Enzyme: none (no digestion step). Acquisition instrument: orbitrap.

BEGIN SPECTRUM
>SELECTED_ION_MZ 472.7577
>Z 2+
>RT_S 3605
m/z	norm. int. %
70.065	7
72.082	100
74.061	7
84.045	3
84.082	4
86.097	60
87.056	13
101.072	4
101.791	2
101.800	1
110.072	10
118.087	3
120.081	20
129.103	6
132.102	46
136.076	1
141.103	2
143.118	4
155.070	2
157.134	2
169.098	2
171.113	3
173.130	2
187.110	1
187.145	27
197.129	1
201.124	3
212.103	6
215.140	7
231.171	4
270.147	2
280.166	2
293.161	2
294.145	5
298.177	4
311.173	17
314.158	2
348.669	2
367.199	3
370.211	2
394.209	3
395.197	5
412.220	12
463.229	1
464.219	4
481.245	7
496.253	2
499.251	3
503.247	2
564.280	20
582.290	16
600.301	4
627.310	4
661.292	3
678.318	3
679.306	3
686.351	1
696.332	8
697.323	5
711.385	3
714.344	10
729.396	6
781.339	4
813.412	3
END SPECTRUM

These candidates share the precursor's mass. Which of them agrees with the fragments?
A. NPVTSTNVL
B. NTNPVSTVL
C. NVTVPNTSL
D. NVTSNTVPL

A, sequence NPVTSTNVL.

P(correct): 99%
Identified fragments: 70.065 is immonium P | 72.082 is immonium V | 74.061 is immonium T | 86.097 is immonium L/I | 87.056 is a_1+ | 132.102 is y_1+ | 173.130 is internal VT-CO | 197.129 is internal PV | 201.124 is internal VT | 212.103 is b_2+ | 231.171 is y_2+ | 280.166 is internal PVT-H2O | 293.161 is b_3-H2O+ | 294.145 is b_3-NH3+ | 298.177 is internal PVT | 311.173 is b_3+ | 394.209 is b_4-H2O+ | 395.197 is b_4-NH3+ | 412.220 is b_4+ | 481.245 is b_5-H2O+ | 499.251 is b_5+ | 582.290 is b_6-H2O+ | 600.301 is b_6+ | 686.351 is a_7+ | 696.332 is b_7-H2O+ | 697.323 is b_7-NH3+ | 714.344 is b_7+ | 813.412 is b_8+